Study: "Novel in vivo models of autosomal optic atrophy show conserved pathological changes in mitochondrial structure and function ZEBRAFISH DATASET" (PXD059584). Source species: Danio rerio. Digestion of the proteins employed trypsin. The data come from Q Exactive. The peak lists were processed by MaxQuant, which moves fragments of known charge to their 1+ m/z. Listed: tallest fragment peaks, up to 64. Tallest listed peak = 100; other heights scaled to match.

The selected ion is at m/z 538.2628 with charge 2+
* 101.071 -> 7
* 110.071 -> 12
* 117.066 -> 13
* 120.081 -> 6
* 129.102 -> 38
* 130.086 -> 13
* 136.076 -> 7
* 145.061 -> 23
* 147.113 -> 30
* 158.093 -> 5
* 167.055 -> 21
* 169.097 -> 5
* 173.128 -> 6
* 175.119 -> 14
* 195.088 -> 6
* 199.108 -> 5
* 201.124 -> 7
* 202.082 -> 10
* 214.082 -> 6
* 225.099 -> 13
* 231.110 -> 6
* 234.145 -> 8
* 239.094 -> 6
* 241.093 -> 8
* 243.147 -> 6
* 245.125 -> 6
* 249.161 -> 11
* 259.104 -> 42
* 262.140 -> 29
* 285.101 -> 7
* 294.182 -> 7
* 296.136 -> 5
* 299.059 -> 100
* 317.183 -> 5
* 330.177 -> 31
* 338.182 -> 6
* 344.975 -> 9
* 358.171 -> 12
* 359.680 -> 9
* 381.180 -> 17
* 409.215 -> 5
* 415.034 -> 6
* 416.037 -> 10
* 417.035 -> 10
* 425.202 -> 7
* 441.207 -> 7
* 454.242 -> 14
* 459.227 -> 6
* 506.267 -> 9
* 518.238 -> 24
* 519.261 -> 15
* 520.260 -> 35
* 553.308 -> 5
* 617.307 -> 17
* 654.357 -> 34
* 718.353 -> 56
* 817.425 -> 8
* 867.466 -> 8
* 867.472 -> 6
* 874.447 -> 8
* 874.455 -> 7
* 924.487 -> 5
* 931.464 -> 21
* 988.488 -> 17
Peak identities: 110.07 is imm. H, 117.07 is a(2), 129.10 is y(1)-H2O, 130.09 is y(1)-NH3, 145.06 is b(2), 147.11 is y(1), 202.08 is b(3), 231.11 is a(4), 234.15 is y(2), 241.09 is b(4)-H2O, 259.10 is b(4), 317.18 is y(3)-CH4SO, 330.18 is a(5), 338.18 is internal TVH, 358.17 is b(5), 359.68 is y(6)^2, 381.18 is y(3), 409.22 is y(7)^2, 441.21 is b(6)-H2O, 454.24 is y(4)-CH4SO, 506.27 is precursor-CH4SO^2, 518.24 is y(4), 553.31 is y(5)-CH4SO, 617.31 is y(5), 654.36 is y(6)-CH4SO, 718.35 is y(6), 817.43 is y(7), 867.47 is y(9)-CH4SO, 874.45 is y(8), 924.49 is y(10)-CH4SO, 931.46 is y(9), 988.49 is y(10)
Likeliest peptide: SGGGVTVHM(ox)SK, probability 99%
Theoretical neutral mass: 1074.5128 Da
Share of listed intensity explained: 57%
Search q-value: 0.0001
Measured neutral mass: 1074.511 Da